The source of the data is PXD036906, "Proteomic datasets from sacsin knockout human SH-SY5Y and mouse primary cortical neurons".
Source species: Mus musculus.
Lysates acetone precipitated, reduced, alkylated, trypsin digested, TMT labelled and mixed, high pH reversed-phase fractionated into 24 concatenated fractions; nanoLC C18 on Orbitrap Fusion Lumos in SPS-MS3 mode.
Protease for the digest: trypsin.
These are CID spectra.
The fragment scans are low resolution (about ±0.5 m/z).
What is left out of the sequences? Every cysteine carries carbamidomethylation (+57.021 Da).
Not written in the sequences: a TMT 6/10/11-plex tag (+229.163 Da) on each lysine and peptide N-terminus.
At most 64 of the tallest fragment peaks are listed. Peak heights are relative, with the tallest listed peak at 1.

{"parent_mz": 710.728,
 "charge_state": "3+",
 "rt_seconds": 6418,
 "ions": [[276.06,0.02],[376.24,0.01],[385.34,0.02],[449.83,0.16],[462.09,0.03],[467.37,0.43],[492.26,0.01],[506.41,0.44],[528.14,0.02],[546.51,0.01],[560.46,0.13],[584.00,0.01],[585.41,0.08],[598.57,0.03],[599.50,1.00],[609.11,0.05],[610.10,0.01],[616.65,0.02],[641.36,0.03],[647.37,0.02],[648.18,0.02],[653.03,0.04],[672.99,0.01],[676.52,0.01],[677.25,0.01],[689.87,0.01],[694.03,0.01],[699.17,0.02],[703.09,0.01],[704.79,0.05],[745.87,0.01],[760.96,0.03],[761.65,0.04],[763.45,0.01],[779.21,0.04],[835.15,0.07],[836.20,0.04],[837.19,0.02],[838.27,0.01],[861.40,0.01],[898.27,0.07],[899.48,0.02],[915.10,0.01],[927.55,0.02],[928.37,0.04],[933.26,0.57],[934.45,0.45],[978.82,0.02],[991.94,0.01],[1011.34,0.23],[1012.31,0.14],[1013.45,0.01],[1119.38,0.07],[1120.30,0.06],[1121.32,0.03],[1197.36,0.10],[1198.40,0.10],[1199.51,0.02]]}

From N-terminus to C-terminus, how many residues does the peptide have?
Peptide length = 16 residues.

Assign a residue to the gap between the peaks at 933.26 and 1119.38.
Between the peaks lies a gap of 186.12, matching tryptophan (W), for which the residue mass is 186.08.

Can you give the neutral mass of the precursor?
M = (m/z − 1.00728) × 3 = 2129.162 Da.

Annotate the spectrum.
| m/z | ion |
|---|---|
| 462.09 | y3+ |
| 609.11 | y4+ |
| 779.21 | y6+ |
| 933.26 | y8+ |
| 467.37 | y8++ |
| 1119.38 | y9+ |
| 560.46 | y9++ |
| 528.14 | b3+ |
| 898.27 | b6+ |
| 449.83 | b6++ |
| 1011.34 | b7+ |
| 506.41 | b7++ |
| 1197.36 | b8+ |
| 599.50 | b8++ |
| 610.10 | y4+ isotope |
| 1012.31 | b7+ isotope |
| 1120.30 | y9+ isotope |

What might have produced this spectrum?
AVQLQELWPGGLFWTR
P(correct): 0.99
Other contenders: -

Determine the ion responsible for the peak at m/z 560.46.
Peak at m/z 560.46, assigned y9++: the last 9 residues (WPGGLFWTR), charge 2+.